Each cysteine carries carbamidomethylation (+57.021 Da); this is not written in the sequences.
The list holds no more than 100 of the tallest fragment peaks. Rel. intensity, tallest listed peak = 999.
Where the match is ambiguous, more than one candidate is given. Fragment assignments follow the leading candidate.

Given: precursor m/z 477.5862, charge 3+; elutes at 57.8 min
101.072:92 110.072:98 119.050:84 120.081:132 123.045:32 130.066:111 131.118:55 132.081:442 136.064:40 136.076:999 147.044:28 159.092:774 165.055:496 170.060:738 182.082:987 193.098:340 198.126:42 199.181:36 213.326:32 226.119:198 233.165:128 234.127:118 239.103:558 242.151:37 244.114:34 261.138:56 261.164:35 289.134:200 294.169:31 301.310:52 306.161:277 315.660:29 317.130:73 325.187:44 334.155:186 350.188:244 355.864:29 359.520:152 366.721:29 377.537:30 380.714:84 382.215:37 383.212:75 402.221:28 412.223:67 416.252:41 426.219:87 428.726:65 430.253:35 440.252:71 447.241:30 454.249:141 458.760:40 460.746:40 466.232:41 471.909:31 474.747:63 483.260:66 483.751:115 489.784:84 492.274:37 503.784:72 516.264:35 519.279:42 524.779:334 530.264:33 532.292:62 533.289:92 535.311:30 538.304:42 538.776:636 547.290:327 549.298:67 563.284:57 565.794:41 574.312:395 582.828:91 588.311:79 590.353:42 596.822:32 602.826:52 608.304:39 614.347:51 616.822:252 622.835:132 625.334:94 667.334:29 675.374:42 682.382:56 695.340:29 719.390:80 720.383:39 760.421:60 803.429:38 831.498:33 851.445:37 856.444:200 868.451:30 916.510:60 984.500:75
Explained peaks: y1 (182.082), y2 (239.103), y4 (466.232), y5 (563.284), y6 (719.390), y7 (856.444), y7^2 (428.726), y8 (984.500), y9^2 (549.298), y10^2 (622.835), b2 (334.155), b3 (447.241), b6 (868.451), b7^2 (483.260), b8^2 (547.290), b9^2 (596.822), b10^2 (625.334), b5-NH3 (695.340), b6-NH3^2 (426.219), b7-NH3^2 (474.747), b8-NH3^2 (538.776), b9-NH3^2 (588.311), b10-NH3^2 (616.822), a2 (306.161), precursor-NH3^3 (471.909), int(PQ-CO) (198.126), int(PQ) (226.119), int(LQ) (242.151), int(HR) (294.169), int(PQV) (325.187), int(QHRP) (519.279), int(LQHR) (535.311), Imm-Q (101.072), Imm-H (110.072), Imm-F (120.081), Imm-Y (136.076), Imm-W (159.092)
Putative peptide: WFLQHRPQVGY, confident, 99%
Modifications: none
Molecular formula: C69H95N19O15
Precursor error: +7.9 ppm
Matched intensity: 53%
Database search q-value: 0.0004
Neutral mass: 1429.737 Da
Specificity: one end was not made by the enzyme
Residues whose order the peaks leave open: none

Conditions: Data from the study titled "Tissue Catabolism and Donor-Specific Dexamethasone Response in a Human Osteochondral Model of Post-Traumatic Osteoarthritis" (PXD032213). Source organism: Homo sapiens. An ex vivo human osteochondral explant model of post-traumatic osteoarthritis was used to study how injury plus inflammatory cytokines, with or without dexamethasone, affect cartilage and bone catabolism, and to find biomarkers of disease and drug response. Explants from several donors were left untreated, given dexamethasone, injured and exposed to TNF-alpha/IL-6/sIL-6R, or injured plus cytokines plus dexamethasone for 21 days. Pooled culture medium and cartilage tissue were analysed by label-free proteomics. Sample conditions: material: articular cartilage; clinical group: normal (Collins grade 0-1); treatment: no treatment; time: 21 days culture; medium: low-glucose phenol red-free DMEM. Cleaved with trypsin. For these measurements the instrument was Q Exactive HF-X and fragmentation was done by HCD.